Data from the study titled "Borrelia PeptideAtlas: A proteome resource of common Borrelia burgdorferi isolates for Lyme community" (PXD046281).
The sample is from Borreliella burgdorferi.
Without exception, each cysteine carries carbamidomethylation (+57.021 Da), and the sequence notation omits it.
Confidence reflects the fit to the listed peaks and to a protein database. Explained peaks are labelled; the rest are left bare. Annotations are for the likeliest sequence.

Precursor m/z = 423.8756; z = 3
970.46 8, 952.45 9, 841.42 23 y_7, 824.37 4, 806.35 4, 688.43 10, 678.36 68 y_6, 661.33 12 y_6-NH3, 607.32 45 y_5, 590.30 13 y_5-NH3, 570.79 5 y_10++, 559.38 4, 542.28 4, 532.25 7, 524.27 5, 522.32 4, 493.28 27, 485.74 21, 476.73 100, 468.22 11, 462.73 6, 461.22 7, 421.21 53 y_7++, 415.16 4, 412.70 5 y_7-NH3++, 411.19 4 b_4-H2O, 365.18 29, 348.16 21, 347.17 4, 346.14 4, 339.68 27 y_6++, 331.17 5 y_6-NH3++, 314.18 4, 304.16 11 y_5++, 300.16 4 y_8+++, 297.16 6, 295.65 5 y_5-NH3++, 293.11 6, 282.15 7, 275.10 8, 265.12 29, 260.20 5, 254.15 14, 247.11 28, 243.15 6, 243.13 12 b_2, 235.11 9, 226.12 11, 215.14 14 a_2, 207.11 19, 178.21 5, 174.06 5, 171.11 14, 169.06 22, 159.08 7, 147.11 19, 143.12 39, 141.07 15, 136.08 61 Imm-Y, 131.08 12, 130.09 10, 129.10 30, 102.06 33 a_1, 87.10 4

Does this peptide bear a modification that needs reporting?
The answer is yes: acetylation on the N-terminus and oxidation on M10.

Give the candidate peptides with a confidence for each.
(ac)-SIEGYAITAM(ox)R (confidence 95%)